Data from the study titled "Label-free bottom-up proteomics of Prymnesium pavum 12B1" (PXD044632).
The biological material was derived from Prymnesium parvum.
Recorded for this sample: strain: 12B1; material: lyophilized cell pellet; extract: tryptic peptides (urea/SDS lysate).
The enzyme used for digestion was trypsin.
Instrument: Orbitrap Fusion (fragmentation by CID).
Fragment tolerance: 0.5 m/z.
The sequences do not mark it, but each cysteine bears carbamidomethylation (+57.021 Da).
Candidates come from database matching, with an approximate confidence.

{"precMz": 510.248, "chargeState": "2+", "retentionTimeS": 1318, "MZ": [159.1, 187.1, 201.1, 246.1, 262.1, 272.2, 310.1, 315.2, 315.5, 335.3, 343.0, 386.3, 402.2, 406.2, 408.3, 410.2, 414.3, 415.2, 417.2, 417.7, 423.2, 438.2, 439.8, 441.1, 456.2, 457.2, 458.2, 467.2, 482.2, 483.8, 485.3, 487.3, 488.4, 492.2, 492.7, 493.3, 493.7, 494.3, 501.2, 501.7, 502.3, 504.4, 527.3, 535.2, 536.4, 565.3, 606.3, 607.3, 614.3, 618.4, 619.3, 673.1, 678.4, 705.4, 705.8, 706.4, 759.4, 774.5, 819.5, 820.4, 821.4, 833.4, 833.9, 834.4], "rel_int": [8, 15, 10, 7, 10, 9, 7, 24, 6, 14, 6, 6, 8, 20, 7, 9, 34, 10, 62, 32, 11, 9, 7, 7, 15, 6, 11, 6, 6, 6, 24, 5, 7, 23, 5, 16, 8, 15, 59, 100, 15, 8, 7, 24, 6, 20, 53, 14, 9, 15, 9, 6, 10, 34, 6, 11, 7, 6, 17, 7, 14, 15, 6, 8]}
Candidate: SVQVAEACR
ID confidence: confident
Modified residues: only the fixed ones; Explained intensity: 45%; Backbone bonds with an ion: 6 of 8; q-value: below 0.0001; Neutral mass: 1018.481 Da; Stretches of unproven order: S1-V2, C8-R9
Peak assignments: a2 (159.1) | b2 (187.1) | b3 (315.2) | y2 (335.3) | a4 (386.3) | y3 (406.2) | b4 (414.3) | b4 13C (415.2) | y7²⁺ (417.2) | b5-H2O (467.2) | b5 (485.3) | p-H2O²⁺ (501.2) | y4 (535.2) | y4 13C (536.4) | y5 (606.3) | y5 13C (607.3) | b6 (614.3) | y6 (705.4) | y7 (833.4)